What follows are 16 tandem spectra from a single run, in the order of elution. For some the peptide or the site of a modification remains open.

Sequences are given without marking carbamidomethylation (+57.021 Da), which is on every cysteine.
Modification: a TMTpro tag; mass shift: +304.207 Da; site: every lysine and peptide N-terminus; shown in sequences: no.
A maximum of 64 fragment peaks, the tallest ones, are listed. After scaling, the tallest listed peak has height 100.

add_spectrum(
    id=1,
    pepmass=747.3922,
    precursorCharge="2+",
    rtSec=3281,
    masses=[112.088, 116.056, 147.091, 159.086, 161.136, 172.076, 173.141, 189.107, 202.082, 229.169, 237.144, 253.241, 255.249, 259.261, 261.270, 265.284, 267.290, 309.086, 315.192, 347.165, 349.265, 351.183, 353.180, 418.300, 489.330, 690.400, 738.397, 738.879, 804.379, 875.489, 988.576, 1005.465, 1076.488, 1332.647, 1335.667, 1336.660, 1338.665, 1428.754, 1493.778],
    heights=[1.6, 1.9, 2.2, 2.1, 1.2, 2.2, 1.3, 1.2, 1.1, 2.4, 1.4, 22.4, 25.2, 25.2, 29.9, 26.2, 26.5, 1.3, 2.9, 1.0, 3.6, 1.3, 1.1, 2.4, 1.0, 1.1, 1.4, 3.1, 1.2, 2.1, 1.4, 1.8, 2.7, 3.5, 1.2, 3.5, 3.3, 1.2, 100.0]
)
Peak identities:
mz,ion
112.088,imm. R-NH3
418.300,b1
489.330,b2
690.400,b4
738.397,parent-H2O^2
738.879,parent-NH3^2
804.379,y7
875.489,b6
988.576,b7
1005.465,y9
1076.488,y10
1493.778,parent
Rank 1: IASNGQICNGR (moderate)
Measured neutral mass: 1492.770 Da

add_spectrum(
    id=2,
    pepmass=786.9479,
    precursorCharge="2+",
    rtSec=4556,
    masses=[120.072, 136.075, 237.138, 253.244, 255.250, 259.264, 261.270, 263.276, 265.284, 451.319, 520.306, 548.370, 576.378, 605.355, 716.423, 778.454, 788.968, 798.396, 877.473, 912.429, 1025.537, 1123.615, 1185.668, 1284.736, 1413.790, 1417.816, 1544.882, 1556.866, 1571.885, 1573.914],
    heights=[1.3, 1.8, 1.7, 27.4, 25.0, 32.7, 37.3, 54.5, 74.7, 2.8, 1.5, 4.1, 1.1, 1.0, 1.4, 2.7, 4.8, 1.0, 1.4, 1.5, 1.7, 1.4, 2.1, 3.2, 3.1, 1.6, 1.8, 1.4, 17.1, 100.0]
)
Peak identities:
mz,ion
136.075,imm. Y
451.319,y1
548.370,y2
798.396,b5
912.429,b6
1025.537,b7
Rank 1: TYGGDNIPK (moderate)
Measured neutral mass: 1571.881 Da

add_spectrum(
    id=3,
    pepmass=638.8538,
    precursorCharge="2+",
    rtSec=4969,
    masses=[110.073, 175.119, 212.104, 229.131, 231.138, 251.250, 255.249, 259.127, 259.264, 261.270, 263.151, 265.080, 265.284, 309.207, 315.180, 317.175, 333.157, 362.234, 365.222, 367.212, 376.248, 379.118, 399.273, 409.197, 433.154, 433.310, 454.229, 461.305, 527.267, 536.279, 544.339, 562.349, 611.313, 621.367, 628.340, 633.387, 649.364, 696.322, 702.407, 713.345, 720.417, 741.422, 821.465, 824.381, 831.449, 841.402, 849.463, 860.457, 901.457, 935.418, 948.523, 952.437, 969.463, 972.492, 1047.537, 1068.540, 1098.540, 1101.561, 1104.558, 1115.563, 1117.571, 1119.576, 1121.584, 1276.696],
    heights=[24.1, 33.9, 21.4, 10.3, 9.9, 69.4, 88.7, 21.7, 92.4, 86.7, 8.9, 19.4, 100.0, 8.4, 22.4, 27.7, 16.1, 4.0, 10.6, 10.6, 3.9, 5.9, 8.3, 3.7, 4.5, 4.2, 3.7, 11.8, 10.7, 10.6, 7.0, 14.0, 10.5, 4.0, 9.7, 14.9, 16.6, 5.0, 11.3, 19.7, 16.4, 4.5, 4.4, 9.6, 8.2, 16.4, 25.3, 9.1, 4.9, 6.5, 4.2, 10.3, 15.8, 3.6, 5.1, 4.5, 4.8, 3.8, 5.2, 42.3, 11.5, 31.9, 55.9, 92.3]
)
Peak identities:
mz,ion
175.119,y1
376.248,b1
536.279,b2
611.313,y5-NH3
621.367,a3
628.340,y5
649.364,b3
741.422,y6
860.457,b5
901.457,y7
1276.696,parent
Rank 1: ACLPNLER (moderate)
Measured neutral mass: 1275.693 Da

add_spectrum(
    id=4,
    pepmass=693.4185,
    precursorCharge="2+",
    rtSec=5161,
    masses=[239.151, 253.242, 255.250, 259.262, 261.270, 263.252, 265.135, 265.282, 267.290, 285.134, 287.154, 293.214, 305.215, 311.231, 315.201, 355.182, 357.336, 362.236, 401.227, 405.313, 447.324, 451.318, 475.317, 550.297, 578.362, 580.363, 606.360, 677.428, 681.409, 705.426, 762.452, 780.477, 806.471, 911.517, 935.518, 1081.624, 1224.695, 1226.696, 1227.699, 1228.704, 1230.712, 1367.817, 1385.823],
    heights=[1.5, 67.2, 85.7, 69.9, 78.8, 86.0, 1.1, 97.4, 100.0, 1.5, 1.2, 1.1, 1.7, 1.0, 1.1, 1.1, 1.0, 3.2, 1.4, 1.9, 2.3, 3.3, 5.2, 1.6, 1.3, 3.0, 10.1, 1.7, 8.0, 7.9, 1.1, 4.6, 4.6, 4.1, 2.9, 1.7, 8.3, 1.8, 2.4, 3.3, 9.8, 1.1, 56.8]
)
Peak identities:
mz,ion
305.215,cleaved tag
362.236,b1
447.324,a2
451.318,y1
475.317,b2
578.362,a3
580.363,y2
606.360,b3
677.428,a4
681.409,y3
705.426,b4
780.477,y4
806.471,b5
911.517,y5
935.518,b6
1385.823,parent
Rank 1: GIMVTEK (moderate)
Measured neutral mass: 1384.822 Da

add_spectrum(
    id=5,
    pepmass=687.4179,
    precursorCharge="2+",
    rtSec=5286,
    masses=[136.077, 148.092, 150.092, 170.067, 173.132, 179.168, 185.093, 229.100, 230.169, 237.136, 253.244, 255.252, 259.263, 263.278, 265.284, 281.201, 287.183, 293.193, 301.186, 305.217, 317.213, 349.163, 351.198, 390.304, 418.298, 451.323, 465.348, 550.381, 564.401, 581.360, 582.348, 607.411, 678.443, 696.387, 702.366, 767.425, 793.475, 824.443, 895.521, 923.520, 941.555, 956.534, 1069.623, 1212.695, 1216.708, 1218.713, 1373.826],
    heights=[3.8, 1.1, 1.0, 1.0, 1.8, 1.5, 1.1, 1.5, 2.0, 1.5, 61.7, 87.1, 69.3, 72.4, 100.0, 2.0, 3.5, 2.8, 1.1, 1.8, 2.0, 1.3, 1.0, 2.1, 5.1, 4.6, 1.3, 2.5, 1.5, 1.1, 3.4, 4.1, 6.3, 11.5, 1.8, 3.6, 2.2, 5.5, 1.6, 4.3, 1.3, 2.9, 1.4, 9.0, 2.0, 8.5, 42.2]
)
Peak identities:
mz,ion
136.077,imm. Y
390.304,a1
418.298,b1
451.323,y1
550.381,y2
581.360,b2
607.411,y3
678.443,y4
696.387,b3
767.425,b4
793.475,y5
824.443,b5
895.521,a6
923.520,b6
956.534,y6
1373.826,parent
Rank 1: LYDAGVK (strong)
Modifications: only the fixed ones
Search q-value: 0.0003
Measured neutral mass: 1372.821 Da

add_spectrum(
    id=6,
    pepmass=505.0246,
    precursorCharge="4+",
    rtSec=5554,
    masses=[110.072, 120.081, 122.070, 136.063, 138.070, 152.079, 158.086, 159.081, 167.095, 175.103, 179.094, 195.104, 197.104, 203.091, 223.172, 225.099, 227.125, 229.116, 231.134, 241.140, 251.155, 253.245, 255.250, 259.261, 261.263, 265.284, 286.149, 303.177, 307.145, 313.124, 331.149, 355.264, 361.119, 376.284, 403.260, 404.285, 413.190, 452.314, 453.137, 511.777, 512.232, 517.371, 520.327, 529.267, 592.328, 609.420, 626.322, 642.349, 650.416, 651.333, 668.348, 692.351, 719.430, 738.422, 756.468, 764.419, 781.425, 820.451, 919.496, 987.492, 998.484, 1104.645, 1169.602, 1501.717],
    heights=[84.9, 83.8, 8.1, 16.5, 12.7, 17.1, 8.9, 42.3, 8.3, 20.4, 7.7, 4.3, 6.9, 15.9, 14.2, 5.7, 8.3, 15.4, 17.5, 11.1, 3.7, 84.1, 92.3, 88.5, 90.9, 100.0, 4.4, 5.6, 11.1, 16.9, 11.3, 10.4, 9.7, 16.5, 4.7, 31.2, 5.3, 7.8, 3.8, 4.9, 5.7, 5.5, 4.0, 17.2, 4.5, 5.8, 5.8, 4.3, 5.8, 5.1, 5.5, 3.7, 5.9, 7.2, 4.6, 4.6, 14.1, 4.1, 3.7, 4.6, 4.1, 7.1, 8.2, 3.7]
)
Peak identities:
mz,ion
110.072,imm. H
120.081,imm. F
286.149,y2-NH3
303.177,y2
376.284,a1
404.285,b1
511.777,y8^2
517.371,b2
529.267,y4
668.348,y5-NH3
719.430,b4
781.425,y6-NH3
1169.602,y9
Rank 1: VLSDEFSHLRPEQR (strong)
Modifications: only the fixed ones
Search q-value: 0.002
Measured neutral mass: 2016.069 Da

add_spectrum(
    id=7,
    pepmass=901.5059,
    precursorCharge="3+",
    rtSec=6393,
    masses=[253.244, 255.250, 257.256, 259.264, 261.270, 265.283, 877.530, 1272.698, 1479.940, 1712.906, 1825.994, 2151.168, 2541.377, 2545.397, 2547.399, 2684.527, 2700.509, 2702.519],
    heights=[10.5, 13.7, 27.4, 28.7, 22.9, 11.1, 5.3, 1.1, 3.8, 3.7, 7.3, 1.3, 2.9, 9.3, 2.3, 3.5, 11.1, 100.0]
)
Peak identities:
mz,ion
877.530,y5
1479.940,y8
1712.906,b10
1825.994,b11
2151.168,b14
2702.519,parent
Rank 1: EWASQTTDGKLPEVTK (strong)
Modifications: only the fixed ones
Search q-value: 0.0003
Measured neutral mass: 2701.496 Da

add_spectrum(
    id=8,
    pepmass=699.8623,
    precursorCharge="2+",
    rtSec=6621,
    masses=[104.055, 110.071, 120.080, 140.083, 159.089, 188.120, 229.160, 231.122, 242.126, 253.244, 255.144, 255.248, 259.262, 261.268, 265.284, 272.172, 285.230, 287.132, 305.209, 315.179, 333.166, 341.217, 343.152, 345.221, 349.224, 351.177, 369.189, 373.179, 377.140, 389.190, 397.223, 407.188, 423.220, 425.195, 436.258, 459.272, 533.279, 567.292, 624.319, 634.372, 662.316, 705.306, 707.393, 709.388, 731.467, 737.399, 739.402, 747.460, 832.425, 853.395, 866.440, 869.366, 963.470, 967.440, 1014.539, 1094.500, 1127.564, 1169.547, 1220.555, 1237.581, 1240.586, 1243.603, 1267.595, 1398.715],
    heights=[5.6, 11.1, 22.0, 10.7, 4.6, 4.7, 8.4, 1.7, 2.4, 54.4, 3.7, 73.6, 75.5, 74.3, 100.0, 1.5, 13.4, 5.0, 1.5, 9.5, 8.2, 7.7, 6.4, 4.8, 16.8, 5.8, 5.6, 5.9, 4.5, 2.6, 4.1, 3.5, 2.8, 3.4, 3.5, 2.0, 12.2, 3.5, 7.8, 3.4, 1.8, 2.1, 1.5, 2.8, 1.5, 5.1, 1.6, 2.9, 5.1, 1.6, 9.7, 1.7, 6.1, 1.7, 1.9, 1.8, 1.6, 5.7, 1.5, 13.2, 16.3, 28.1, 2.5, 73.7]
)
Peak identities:
mz,ion
104.055,imm. M
120.080,imm. F
255.144,y2-NH3
272.172,y2
369.189,y3-NH3
436.258,b1
533.279,y4
567.292,b2
624.319,b3
662.316,y5
737.399,b4
832.425,y7
866.440,b5
963.470,y8
1127.564,b7
1398.715,parent
Rank 1: MMGIEFNPR (moderate)
Measured neutral mass: 1397.710 Da

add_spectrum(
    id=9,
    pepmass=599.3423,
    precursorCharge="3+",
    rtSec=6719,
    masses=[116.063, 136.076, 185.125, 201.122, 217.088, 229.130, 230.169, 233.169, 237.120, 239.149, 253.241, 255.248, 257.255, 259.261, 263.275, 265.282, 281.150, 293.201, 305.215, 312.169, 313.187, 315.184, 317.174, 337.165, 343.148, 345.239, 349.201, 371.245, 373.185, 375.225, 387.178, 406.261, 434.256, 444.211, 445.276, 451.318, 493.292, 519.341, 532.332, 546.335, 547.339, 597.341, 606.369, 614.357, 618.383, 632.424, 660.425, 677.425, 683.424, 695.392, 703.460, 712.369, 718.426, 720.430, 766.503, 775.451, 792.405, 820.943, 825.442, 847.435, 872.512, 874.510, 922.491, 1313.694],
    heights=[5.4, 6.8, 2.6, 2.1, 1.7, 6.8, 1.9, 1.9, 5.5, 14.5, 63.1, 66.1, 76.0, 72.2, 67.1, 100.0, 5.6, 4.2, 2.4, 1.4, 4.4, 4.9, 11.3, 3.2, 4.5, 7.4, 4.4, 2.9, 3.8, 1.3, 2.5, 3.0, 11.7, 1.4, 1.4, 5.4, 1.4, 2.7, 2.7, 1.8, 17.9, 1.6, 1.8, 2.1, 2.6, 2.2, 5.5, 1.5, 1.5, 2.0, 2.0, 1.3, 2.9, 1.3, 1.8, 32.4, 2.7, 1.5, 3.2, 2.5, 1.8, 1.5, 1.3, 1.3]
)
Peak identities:
mz,ion
136.076,imm. Y
305.215,cleaved tag
406.261,a1
434.256,b1
451.318,y1
519.341,a2
547.339,b2
632.424,a3
660.425,b3
775.451,b4
825.442,y4
874.510,b5
922.491,y5
Rank 1: ELLDVPNN(-17.03)YK (very weak); else ELLDVPN(-17.03)NYK (very weak)
Measured neutral mass: 1795.005 Da

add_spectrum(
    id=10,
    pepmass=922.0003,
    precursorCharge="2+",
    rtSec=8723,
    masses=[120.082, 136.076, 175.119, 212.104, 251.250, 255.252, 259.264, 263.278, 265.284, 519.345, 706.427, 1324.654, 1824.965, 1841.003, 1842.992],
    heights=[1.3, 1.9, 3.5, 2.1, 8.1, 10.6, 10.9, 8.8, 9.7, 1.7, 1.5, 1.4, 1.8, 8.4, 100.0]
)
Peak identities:
mz,ion
120.082,imm. F
136.076,imm. Y
175.119,y1
519.345,b2
706.427,y6
1324.654,y11
1842.992,parent
Rank 1: TLPNYEDVATFLR (strong)
Modifications: only the fixed ones
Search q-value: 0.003
Measured neutral mass: 1841.986 Da

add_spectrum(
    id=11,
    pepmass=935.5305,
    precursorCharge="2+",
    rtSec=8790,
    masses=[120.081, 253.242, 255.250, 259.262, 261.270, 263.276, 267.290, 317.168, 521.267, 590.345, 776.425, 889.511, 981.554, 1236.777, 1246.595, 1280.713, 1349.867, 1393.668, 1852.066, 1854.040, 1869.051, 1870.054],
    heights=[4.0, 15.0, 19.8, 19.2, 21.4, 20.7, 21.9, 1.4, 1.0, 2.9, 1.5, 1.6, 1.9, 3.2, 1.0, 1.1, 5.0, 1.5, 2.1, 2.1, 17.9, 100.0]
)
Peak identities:
mz,ion
590.345,b3
776.425,b4
889.511,b5
981.554,y6
1280.713,y8
1870.054,parent
Rank 1: GLDWLSNELSK (moderate)
Measured neutral mass: 1869.046 Da

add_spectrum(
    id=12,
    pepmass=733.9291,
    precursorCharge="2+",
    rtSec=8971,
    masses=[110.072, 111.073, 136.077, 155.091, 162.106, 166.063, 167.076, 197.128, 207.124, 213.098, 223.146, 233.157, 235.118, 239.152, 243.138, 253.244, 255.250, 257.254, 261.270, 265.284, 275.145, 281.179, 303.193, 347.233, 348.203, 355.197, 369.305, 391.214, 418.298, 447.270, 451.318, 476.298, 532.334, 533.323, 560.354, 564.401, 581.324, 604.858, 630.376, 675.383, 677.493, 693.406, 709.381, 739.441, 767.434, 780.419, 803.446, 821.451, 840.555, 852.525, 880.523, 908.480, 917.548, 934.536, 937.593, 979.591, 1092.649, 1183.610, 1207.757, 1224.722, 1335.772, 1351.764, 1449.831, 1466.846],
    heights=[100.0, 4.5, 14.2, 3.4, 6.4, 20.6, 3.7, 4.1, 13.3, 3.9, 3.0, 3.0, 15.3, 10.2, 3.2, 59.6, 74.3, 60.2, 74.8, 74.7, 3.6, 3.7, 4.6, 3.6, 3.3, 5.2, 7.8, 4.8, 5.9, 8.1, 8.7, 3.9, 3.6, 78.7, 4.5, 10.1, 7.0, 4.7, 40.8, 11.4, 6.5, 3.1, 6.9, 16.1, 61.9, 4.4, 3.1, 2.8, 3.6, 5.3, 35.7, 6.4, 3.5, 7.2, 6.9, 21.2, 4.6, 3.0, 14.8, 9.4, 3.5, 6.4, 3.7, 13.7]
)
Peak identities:
mz,ion
110.072,imm. H
243.138,y2-NH3
348.203,int(PHL)
418.298,b1
447.270,int(PHLV)
533.323,b2
560.354,int(PHLVL)
630.376,b3
675.383,int(PHLVLD)
739.441,a4
767.434,b4
852.525,a5
880.523,b5
934.536,y8
979.591,b6
1335.772,b9
1466.846,parent
Rank 1: LDPHLVLDQL (very strong)
Modifications: only the fixed ones
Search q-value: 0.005
Measured neutral mass: 1465.844 Da

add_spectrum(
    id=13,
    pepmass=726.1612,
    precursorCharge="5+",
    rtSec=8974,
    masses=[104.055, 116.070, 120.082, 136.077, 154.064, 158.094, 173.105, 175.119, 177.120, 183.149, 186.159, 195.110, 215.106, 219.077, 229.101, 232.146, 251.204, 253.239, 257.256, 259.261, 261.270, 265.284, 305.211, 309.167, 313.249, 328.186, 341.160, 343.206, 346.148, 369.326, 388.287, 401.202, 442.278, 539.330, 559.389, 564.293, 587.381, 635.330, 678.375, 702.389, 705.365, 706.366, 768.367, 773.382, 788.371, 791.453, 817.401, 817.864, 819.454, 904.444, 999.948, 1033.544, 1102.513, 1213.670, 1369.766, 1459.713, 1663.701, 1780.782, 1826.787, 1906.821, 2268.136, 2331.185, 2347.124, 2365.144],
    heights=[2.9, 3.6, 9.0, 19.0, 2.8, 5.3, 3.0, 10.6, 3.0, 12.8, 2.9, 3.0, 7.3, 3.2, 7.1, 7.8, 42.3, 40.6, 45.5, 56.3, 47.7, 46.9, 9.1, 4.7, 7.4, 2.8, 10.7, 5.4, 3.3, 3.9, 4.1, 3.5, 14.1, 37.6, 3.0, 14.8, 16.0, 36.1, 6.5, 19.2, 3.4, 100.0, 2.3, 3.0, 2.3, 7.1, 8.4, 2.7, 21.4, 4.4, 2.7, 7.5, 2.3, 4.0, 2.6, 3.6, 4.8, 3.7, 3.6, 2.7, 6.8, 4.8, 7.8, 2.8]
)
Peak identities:
mz,ion
104.055,imm. M
120.082,imm. F
136.077,imm. Y
158.094,y1-NH3
175.119,y1
305.211,cleaved tag
328.186,int(IVD)
442.278,y4
539.330,y5
564.293,b3
587.381,int(GKP)
635.330,b4
678.375,a5
702.389,y6
706.366,b5
791.453,a6
819.454,b6
904.444,y8
1033.544,b8
1459.713,y23^2
2347.124,y18
Rank 1: SGDAAIVDMLSGKPM(+15.99)CVESFSDYPPLGR as its M+3 isotope (moderate); else SGDAAIVDM(+15.99)LSGKPMCVESFSDYPPLGR as its M+3 isotope (very weak)
Measured neutral mass: 3625.770 Da (M+3 peak)

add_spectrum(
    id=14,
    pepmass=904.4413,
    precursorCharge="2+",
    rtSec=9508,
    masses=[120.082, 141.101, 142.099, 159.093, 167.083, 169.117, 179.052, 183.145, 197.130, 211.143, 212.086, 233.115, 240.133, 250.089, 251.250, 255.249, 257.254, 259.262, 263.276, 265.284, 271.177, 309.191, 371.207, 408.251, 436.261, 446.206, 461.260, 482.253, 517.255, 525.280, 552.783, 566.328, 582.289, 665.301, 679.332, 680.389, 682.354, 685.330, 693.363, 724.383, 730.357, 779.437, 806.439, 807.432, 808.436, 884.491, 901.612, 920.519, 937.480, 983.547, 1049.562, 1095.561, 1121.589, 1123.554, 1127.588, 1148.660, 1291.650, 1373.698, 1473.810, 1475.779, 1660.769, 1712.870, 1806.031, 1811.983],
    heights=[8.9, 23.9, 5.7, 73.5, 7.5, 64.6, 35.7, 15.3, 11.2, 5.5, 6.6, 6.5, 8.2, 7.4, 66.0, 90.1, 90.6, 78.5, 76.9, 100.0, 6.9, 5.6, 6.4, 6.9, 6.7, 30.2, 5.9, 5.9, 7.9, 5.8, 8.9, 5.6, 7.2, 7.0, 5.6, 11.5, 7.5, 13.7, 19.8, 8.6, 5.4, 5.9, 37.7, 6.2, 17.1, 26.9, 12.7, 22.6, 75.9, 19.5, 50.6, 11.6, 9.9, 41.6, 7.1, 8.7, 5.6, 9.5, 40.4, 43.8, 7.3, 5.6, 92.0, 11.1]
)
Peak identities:
mz,ion
159.093,imm. W
179.052,y1
240.133,int(PAA)
250.089,y2
436.261,b1
446.206,y4
685.330,y7
693.363,b3
806.439,b4
937.480,b5
1095.561,a6
1123.554,b6
1291.650,b8
Rank 1: MQELMWPAAPVAC (very strong)
Modifications: only the fixed ones
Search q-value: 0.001
Measured neutral mass: 1806.868 Da

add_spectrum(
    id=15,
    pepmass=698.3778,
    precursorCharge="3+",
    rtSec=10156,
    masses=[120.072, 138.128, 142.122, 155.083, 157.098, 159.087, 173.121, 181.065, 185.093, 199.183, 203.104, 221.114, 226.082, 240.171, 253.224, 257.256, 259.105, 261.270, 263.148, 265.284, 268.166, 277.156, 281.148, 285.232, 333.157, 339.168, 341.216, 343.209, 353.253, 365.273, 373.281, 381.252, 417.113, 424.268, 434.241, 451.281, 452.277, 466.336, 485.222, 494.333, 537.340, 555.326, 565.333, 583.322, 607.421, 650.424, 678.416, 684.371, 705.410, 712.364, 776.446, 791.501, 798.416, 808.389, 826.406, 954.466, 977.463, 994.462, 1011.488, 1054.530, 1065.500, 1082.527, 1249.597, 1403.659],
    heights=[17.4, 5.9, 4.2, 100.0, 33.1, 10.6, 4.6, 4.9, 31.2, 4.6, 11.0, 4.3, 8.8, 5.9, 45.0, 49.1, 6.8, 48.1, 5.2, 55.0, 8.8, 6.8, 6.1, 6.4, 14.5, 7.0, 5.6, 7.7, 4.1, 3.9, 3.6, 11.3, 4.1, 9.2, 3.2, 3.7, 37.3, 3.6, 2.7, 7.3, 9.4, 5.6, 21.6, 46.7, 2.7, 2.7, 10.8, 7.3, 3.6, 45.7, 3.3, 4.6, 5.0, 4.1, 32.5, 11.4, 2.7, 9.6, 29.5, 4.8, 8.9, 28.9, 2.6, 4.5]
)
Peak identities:
mz,ion
203.104,y2-H2O
221.114,y2
268.166,int(PGL)
339.168,int(PSPG)
381.252,int(PGLL)
452.277,b1
494.333,int(PGLLI)
555.326,a2
565.333,int(PSPGLL)
583.322,b2
607.421,int(PGLLIL)
684.371,a3
712.364,b3
798.416,a4
808.389,b4-H2O
826.406,b4
954.466,b5
994.462,b6-NH3
1011.488,b6
1054.530,a7
1065.500,b7-NH3
1082.527,b7
1403.659,b11-NH3
Rank 1: FMENQGAPSPGLLILTT (very strong)
Modifications: only the fixed ones
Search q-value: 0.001
Measured neutral mass: 2092.112 Da

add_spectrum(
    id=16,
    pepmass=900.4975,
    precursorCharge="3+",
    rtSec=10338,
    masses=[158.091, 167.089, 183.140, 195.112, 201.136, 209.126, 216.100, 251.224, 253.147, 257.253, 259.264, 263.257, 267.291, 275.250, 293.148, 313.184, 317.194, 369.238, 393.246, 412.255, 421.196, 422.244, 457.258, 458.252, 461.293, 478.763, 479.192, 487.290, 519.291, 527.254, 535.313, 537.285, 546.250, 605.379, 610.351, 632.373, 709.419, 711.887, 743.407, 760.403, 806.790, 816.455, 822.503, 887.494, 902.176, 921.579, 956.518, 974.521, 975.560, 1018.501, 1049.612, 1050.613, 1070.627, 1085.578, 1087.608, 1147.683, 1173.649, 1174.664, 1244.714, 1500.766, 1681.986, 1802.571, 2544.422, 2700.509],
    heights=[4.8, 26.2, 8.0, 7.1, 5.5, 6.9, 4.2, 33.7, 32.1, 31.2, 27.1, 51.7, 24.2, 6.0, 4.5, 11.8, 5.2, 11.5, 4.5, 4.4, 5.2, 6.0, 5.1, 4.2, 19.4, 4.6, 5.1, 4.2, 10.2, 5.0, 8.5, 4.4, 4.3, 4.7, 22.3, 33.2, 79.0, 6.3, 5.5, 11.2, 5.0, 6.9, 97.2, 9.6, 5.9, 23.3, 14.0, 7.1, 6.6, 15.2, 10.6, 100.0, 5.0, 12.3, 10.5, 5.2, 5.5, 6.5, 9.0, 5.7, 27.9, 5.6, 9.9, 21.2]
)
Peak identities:
mz,ion
519.291,int(PPPLN)
610.351,b3
632.373,int(PPPLNL)
709.419,b4
822.503,b5
921.579,b6
1018.501,y10
1050.613,b7
1147.683,b8
1244.714,b9
1681.986,b13
Rank 1: FSAVLVEPPPLNLPSASLSSQEL (strong)
Modifications: only the fixed ones
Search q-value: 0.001
Measured neutral mass: 2698.471 Da

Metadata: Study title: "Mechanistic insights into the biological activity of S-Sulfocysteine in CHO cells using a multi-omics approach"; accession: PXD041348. The specimen is from Cricetulus griseus. Conditions of this sample: run type: fraction series; strain: CHO-K1 GS; material: cells; extract: tryptic peptides, high pH reversed-phase fraction; fraction: fraction 3. The enzyme used for digestion was trypsin. The experiment used timsTOF Pro as its mass spectrometer.